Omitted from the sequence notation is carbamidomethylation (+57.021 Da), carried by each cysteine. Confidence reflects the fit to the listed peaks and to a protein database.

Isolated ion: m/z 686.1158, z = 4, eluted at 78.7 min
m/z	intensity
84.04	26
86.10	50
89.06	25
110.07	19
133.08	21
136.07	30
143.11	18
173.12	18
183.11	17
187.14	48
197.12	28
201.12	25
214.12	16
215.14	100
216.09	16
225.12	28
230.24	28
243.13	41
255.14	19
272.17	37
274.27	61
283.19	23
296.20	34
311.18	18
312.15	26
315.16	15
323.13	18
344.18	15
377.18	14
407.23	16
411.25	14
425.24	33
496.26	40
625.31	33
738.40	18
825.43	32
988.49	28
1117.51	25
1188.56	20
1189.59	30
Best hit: ELVTLLEQTVVNTLAEYSIESHPR
Confidence: strong
Modified residues: none | Elemental formula: C121H197N31O41
Interpreted peaks:
84.04	E-H2O immonium
86.10	L/I immonium
110.07	H immonium
136.07	Y immonium
183.11	VT-H2O internal
201.12	VT internal
214.12	VN internal
215.14	a2
225.12	b2-H2O
243.13	b2
255.14	y2-NH3
272.17	y2
315.16	VNT internal
425.24	b4-H2O
496.26	y4
625.31	y5
738.40	y6
825.43	y7
988.49	y8
1117.51	y9
1188.56	y10

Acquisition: The proteins were cleaved with trypsin.